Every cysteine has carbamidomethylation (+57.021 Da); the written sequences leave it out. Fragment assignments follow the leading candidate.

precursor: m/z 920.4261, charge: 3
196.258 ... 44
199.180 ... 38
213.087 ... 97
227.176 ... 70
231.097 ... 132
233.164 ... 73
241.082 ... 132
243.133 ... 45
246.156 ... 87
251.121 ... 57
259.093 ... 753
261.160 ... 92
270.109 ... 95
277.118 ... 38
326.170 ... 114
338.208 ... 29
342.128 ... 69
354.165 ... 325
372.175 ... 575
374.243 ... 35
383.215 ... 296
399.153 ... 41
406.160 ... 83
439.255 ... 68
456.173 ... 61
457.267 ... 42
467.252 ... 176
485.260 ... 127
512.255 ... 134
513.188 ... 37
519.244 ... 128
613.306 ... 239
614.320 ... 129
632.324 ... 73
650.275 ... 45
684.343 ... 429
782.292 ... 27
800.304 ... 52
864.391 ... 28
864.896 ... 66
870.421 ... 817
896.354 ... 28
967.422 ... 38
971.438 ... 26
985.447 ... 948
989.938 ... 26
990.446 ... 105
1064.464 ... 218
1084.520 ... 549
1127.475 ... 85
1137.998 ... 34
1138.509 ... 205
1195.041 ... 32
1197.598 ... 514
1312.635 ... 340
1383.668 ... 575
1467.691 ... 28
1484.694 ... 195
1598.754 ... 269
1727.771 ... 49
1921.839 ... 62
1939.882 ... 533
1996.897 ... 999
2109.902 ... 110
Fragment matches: IL-CO internal (199.180), PD internal (213.087), IL internal (227.176), a2 (231.097), LF-CO internal (233.164), b2-H2O (241.082), EI internal (243.133), y2 (246.156), b2 (259.093), LF internal (261.160), GPD internal (270.109), PDE internal (342.128), b3-H2O (354.165), b3 (372.175), ILF internal (374.243), y3 (383.215), GPDE internal (399.153), PDEN internal (456.173), a4 (457.267), b4-H2O (467.252), b4 (485.260), y4 (512.255), y5 (613.306), b5-H2O (614.320), b5 (632.324), y6 (684.343), y15++ (864.391), y7 (870.421), y8-H2O (967.422), y8 (985.447), y18-H2O++ (989.938), y18-NH3++ (990.446), y19++ (1064.464), y9 (1084.520), y20++ (1137.998), y10 (1197.598), y11 (1312.635), y12 (1383.668), y13-NH3 (1467.691), y13 (1484.694), y14 (1598.754), y15 (1727.771), y17-H2O (1921.839), y17 (1939.882), y18 (1996.897), y19-H2O (2109.902)
Possible peptides:
1. EEILFMGPDENTADLVDWATEHAR (very strong)
Chemical formula: C120H179N31O42S
Precursor error: +0.7 ppm
Share of listed intensity explained: 90%
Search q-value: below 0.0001
Species: Sordaria macrospora

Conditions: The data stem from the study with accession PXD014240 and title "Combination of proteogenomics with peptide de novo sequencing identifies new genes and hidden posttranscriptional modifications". The specimen is from Sordaria macrospora. Sample details: strain: R19027 (wild type); genotype: wild type; genome: PRJNA391581; material: mycelium; time: 7 days; medium: BMM liquid medium; method: trypsin digestion, pH 8. The proteins had been digested by trypsin.